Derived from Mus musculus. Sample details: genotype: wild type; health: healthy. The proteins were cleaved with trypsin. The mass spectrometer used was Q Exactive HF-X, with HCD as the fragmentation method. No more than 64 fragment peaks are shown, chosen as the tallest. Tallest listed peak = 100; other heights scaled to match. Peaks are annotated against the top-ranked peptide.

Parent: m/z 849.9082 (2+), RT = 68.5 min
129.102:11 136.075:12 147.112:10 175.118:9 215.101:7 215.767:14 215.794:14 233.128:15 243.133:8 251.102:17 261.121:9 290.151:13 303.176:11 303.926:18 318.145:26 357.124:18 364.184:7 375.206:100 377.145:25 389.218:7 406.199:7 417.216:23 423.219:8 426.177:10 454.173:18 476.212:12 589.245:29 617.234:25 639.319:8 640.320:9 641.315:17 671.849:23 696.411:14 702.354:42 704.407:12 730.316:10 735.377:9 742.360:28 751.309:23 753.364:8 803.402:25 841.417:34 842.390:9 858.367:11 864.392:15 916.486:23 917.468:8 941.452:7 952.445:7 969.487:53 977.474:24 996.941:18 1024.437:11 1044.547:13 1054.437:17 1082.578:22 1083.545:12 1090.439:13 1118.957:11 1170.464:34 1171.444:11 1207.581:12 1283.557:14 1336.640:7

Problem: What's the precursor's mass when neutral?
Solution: The calculation (m/z − 1.00728) × 2 returns 1697.802 Da.

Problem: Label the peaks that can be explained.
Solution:
* 136.075 = Imm-Y
* 175.118 = y1
* 357.124 = b3
* 417.216 = y3
* 426.177 = a4
* 454.173 = b4
* 589.245 = a5
* 617.234 = b5
* 641.315 = y5
* 671.849 = y11^2+
* 730.316 = b6
* 742.360 = y6
* 841.417 = y7
* 858.367 = b7
* 952.445 = y8-17
* 969.487 = y8
* 1082.578 = y9

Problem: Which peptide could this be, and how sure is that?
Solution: (pyro)-QMNPYIQVTSHQNR
Confidence: almost certain
Probably mixed in: SYIEYQLTPTNTNR [z=2] - b2 251.102, b3 364.184, y6 702.354, y7 803.402, y8 916.486, y11 1336.640